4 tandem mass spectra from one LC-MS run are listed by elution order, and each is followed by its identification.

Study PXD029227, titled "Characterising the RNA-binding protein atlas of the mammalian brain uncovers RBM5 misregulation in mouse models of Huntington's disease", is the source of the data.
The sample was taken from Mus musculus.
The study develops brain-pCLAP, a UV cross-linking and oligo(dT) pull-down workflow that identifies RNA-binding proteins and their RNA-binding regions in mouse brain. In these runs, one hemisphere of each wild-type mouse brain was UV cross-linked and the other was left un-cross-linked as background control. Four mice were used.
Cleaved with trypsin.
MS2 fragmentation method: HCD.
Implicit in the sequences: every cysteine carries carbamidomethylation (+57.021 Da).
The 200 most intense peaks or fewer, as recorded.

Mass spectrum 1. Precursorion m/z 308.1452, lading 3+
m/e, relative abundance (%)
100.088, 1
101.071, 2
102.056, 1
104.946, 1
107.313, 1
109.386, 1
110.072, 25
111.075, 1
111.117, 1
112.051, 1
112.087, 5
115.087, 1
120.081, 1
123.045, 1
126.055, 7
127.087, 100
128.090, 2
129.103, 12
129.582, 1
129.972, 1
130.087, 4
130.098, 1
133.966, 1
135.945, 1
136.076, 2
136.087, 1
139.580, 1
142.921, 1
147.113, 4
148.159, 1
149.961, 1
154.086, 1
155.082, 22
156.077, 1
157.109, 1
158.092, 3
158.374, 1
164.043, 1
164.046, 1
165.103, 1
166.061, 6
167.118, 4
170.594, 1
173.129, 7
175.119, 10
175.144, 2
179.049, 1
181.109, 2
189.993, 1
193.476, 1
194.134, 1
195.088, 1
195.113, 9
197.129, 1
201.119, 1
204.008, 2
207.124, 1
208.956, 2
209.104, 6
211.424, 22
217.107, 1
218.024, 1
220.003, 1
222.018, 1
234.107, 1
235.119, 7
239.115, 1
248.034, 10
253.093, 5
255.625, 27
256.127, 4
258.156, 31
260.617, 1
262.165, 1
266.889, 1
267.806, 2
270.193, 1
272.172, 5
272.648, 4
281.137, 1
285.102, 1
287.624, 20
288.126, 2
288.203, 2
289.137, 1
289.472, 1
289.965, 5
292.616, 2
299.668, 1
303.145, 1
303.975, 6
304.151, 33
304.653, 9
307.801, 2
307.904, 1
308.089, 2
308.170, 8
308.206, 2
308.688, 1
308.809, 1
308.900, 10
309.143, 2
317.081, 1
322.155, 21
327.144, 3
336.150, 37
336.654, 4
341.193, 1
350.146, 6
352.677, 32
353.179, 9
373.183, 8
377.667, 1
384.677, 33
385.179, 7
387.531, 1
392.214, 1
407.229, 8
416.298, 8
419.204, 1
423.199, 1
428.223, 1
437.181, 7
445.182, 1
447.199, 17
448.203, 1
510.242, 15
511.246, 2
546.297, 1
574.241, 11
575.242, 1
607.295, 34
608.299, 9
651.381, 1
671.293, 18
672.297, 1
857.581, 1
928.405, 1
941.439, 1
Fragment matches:
| m/z | ion |
|---|---|
| 110.07 | immonium H |
| 111.08 | immonium H iso1 |
| 112.09 | immonium R-NH3 |
| 127.09 | a2 |
| 128.09 | a2 iso1 |
| 155.08 | b2 |
| 157.11 | y1-H2O |
| 158.09 | y1-NH3 |
| 167.12 | internal PP-CO |
| 175.12 | y1 |
| 195.11 | internal PP |
| 207.12 | internal PH-CO |
| 235.12 | internal PH |
| 253.09 | internal HD |
| 255.63 | y4-CH4SO 2+ |
| 256.13 | y4-CH4SO 2+ iso1 |
| 258.16 | y2-CH4SO |
| 287.62 | y4 2+ |
| 288.13 | y4 2+ iso1 |
| 289.14 | y7 3+ |
| 289.47 | y7 3+ iso1 |
| 304.15 | y5-CH4SO 2+ |
| 304.65 | y5-CH4SO 2+ iso1 |
| 322.16 | y2 |
| 327.14 | y5-H2O 2+ |
| 336.15 | y5 2+ |
| 336.65 | y5 2+ iso1 |
| 350.15 | internal PHD |
| 352.68 | y6-CH4SO 2+ |
| 353.18 | y6-CH4SO 2+ iso1 |
| 373.18 | y3-CH4SO |
| 384.68 | y6 2+ |
| 385.18 | y6 2+ iso1 |
| 437.18 | y3 |
| 447.20 | internal PPHD |
| 448.20 | internal PPHD iso1 |
| 510.24 | y4-CH4SO |
| 511.25 | y4-CH4SO iso1 |
| 574.24 | y4 |
| 575.24 | y4 iso1 |
| 607.30 | y5-CH4SO |
| 608.30 | y5-CH4SO iso1 |
| 671.29 | y5 |
| 672.30 | y5 iso1 |
Candidates, best first:
- GPPPHDM(ox)R	99%
Modifications: oxidation on M7
Monoisotopic mass: 921.4127 Da
Cleavages seen: 7 of 7
Organism: Mus musculus
Stretches of unproven order: none

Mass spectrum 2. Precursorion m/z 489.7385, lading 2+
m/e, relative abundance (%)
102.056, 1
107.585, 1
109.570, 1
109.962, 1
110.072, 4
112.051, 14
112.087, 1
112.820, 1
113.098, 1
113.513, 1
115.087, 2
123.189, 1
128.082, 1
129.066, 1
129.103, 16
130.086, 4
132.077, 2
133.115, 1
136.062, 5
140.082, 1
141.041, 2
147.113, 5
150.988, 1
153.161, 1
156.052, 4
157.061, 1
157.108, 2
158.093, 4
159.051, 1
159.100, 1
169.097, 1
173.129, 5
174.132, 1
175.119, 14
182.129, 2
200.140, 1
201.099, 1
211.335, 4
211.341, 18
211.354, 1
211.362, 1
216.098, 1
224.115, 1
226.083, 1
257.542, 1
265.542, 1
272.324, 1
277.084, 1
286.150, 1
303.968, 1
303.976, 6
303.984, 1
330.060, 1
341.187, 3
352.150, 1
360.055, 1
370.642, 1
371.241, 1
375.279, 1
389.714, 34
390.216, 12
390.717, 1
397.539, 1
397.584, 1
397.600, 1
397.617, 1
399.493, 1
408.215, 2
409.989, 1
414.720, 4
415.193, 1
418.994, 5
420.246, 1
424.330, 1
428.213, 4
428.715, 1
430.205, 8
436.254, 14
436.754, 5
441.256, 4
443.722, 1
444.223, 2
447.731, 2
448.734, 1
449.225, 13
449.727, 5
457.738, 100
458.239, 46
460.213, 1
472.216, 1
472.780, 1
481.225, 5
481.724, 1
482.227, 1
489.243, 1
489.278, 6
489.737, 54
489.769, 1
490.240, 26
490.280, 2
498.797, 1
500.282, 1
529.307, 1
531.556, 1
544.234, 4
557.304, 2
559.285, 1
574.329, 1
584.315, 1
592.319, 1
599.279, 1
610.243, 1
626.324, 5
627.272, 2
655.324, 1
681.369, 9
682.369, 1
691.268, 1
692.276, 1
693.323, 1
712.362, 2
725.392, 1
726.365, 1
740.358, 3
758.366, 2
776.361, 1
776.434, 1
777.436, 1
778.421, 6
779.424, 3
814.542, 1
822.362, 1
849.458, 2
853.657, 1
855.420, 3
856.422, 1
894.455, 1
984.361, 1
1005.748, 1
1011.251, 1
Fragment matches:
| m/z | ion |
|---|---|
| 102.06 | immonium E |
| 112.09 | immonium R-NH3 |
| 157.11 | y1-H2O |
| 158.09 | y1-NH3 |
| 175.12 | y1 |
| 286.15 | b2 |
| 371.24 | y3-CH4SO |
| 415.19 | b3 |
| 457.74 | prec-CH4SO 2+ |
| 458.24 | prec-CH4SO 2+ iso1 |
| 481.23 | prec-NH3 2+ |
| 481.72 | prec-NH3 2+ iso1 |
| 482.23 | prec-NH3 2+ iso2 |
| 489.74 | prec 2+ |
| 490.24 | prec 2+ iso1 |
| 500.28 | y4-CH4SO |
| 544.23 | b4 |
| 627.27 | b5-CH4SO |
| 691.27 | b5 |
| 692.28 | b5 iso1 |
| 693.32 | y5 |
| 740.36 | b6-CH4SO |
| 758.37 | y6-CH4SO |
| 822.36 | y6 |
Candidates, best first:
- REEEM(ox)IR	90%
Modifications: oxidation on M5
Monoisotopic mass: 977.4600 Da
Cleavages seen: 6 of 6
Organism: Mus musculus
Stretches of unproven order: none

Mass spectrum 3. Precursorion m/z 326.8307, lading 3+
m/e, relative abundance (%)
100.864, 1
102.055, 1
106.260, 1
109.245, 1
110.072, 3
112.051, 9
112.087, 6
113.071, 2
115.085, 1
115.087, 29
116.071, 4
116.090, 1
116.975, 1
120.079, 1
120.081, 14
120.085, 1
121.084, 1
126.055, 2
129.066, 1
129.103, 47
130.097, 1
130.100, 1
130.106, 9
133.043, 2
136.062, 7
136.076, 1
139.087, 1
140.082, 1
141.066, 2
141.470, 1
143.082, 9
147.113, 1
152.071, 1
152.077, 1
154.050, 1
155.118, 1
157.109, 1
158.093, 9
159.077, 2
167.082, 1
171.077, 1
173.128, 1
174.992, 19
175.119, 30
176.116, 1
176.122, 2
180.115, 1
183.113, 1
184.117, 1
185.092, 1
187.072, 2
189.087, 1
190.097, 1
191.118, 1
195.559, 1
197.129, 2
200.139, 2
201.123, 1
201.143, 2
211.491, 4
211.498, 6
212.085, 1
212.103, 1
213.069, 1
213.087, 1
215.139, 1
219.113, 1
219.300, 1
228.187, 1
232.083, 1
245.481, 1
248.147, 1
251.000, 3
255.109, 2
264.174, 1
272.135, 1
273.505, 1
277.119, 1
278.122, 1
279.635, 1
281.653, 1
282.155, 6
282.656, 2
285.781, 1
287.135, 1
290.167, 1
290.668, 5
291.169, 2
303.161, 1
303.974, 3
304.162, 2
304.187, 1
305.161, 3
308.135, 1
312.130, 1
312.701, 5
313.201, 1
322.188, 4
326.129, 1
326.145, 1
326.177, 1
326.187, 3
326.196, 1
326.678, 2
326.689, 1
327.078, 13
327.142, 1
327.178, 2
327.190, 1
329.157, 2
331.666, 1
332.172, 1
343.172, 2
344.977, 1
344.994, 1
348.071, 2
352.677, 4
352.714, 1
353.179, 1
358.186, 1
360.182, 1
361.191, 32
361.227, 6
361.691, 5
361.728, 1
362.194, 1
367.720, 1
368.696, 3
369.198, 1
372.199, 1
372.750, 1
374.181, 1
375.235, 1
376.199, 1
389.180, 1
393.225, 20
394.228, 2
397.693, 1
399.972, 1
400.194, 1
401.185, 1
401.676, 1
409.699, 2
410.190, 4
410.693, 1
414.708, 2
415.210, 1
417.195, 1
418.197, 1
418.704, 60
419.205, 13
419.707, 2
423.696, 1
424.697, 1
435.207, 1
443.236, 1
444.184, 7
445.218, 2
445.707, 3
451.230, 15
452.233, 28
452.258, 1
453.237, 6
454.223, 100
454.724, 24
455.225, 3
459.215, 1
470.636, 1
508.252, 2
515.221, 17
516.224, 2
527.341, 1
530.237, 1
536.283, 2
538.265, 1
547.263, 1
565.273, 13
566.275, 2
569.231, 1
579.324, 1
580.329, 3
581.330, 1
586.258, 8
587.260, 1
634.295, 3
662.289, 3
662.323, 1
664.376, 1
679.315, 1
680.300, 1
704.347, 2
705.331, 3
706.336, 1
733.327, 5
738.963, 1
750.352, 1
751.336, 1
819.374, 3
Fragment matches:
| m/z | ion |
|---|---|
| 112.09 | immonium R-NH3 |
| 115.09 | a2 |
| 116.09 | a2 iso1 |
| 120.08 | immonium F |
| 121.08 | immonium F iso1 |
| 143.08 | b2 |
| 157.11 | y1-H2O |
| 158.09 | y1-NH3 |
| 159.08 | internal AD-CO |
| 175.12 | y1 |
| 176.12 | y1 iso1 |
| 187.07 | internal AD |
| 191.12 | internal AF-CO |
| 219.11 | internal AF |
| 272.14 | internal DR |
| 305.16 | y2-NH3 |
| 322.19 | y2 |
| 329.16 | internal DRG |
| 343.17 | internal ADR |
| 352.68 | y6-NH3 2+ |
| 353.18 | y6-NH3 2+ iso1 |
| 361.19 | y6 2+ |
| 361.69 | y6 2+ iso1 |
| 362.19 | y6 2+ iso2 |
| 376.20 | y3-NH3 |
| 393.23 | y3 |
| 394.23 | y3 iso1 |
| 400.19 | internal ADRG |
| 409.70 | y7-H2O 2+ |
| 410.19 | y7-NH3 2+ |
| 410.69 | y7-NH3 2+ iso1 |
| 418.70 | y7 2+ |
| 419.21 | y7 2+ iso1 |
| 419.71 | y7 2+ iso2 |
| 444.18 | internal DRGD |
| 445.22 | y8-H2O 2+ |
| 445.71 | y8-NH3 2+ |
| 454.22 | y8 2+ |
| 454.72 | y8 2+ iso1 |
| 455.23 | y8 2+ iso2 |
| 508.25 | y4 |
| 547.26 | y5-H2O |
| 565.27 | y5 |
| 566.28 | y5 iso1 |
| 569.23 | b6-NH3 |
| 586.26 | b6 |
| 587.26 | b6 iso1 |
| 704.35 | y6-NH3 |
| 819.37 | y7-NH3 |
Candidates, best first:
- AADRGDAFR	99%
Modifications: none
Monoisotopic mass: 977.4679 Da
Cleavages seen: 8 of 8
Organism: Mus musculus
Stretches of unproven order: none

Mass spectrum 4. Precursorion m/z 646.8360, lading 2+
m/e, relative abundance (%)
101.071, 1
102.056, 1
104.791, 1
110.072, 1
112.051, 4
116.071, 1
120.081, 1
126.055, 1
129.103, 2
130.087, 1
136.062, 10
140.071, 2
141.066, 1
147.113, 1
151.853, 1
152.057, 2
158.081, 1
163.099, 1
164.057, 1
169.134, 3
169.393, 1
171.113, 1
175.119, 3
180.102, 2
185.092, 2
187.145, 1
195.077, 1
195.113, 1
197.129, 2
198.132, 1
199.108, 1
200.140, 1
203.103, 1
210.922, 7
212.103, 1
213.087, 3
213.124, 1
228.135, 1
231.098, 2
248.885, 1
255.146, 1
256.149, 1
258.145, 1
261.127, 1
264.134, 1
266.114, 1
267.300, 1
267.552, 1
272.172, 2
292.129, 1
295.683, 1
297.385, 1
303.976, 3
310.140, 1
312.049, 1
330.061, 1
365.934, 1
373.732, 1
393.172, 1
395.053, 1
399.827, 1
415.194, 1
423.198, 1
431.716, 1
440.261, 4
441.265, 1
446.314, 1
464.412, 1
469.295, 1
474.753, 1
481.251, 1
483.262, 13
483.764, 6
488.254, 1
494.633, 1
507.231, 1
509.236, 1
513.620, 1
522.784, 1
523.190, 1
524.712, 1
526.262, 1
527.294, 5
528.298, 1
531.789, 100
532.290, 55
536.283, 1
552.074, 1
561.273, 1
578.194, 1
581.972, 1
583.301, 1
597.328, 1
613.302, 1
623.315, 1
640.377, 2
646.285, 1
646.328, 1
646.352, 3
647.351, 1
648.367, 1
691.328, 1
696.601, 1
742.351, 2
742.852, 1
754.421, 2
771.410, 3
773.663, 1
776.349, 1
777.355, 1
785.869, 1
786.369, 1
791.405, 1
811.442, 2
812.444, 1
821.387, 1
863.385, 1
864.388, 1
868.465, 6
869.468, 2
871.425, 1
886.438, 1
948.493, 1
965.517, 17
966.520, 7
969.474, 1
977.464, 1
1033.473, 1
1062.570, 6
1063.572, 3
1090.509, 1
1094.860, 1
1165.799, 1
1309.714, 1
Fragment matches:
| m/z | ion |
|---|---|
| 102.06 | a1 |
| 171.11 | internal TP-CO |
| 175.12 | y1 |
| 185.09 | internal SP |
| 195.11 | internal PP |
| 199.11 | internal TP |
| 200.14 | internal NL-CO |
| 203.10 | a2 |
| 212.10 | internal PGG |
| 213.09 | b2-H2O |
| 228.14 | internal NL |
| 231.10 | b2 |
| 255.15 | y2-NH3 |
| 256.15 | y2-NH3 iso1 |
| 272.17 | y2 |
| 310.14 | b3-H2O |
| 423.20 | internal PPGGN |
| 440.26 | y4 |
| 441.27 | y4 iso1 |
| 474.75 | y10-NH3 2+ |
| 483.26 | y10 2+ |
| 483.76 | y10 2+ iso1 |
| 522.78 | y11-H2O 2+ |
| 526.26 | internal PGGNLS |
| 527.29 | y5 |
| 528.30 | y5 iso1 |
| 531.79 | y11 2+ |
| 532.29 | y11 2+ iso1 |
| 536.28 | internal PPGGNL |
| 640.38 | y6 |
| 754.42 | y7 |
| 811.44 | y8 |
| 812.44 | y8 iso1 |
| 868.47 | y9 |
| 869.47 | y9 iso1 |
| 948.49 | y10-NH3 |
| 965.52 | y10 |
| 966.52 | y10 iso1 |
| 1062.57 | y11 |
| 1063.57 | y11 iso1 |
Candidates, best first:
- ETPPGGNLSPAPR	99%
Modifications: none
Monoisotopic mass: 1291.6521 Da
Cleavages seen: 10 of 12
Organism: Mus musculus
Stretches of unproven order: E1-T2, P10-A11